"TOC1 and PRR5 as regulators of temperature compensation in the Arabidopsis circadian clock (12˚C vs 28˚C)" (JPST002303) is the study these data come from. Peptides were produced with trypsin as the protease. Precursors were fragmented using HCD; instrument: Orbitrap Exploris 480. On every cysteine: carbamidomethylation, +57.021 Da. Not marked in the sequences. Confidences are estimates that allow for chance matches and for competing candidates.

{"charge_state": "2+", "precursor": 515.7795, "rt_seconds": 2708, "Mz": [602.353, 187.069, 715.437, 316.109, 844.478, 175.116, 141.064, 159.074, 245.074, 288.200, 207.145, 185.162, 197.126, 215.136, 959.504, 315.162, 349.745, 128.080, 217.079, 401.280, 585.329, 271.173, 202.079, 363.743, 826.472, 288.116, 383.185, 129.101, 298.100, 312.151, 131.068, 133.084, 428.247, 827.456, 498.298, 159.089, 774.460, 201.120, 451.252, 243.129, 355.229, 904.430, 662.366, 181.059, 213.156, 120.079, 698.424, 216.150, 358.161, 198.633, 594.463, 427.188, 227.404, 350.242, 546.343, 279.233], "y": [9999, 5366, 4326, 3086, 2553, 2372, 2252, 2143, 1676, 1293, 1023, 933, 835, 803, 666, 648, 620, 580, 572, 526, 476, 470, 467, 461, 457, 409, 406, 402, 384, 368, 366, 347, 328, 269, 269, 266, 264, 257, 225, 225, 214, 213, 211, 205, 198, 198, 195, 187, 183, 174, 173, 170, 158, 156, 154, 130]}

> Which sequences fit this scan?
1) ADEISNIIR 0.99

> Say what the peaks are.
y1 = 175.116 | y2 = 288.200 | y3 = 401.280 | y5 = 602.353 | y6 = 715.437 | y7 = 844.478 | y8 = 959.504 | b2 = 187.069 | b3 = 316.109 | y2-NH3 = 271.173 | y4-NH3 = 498.298 | y5-NH3 = 585.329 | y7-H2O = 826.472 | y7-NH3 = 827.456 | b3-H2O = 298.100 | a2 = 159.074 | a3 = 288.116 | IS internal = 201.120 | SN internal = 202.079 | EI-CO internal = 215.136 | DE-CO internal = 217.079 | EI internal = 243.129 | DE internal = 245.074 | ISN internal = 315.162 | ISNI internal = 428.247

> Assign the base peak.
The ion observed at m/z 602.353 is y5. It represents the last 5 residues (SNIIR), charge 1+.

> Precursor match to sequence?
The theoretical m/z is 515.7800, which gives an error of -1.0 ppm.

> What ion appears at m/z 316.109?
The signal at m/z 316.109 is annotated b3: the first 3 residues (ADE), charge 1+.

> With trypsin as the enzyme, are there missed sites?
No site was missed.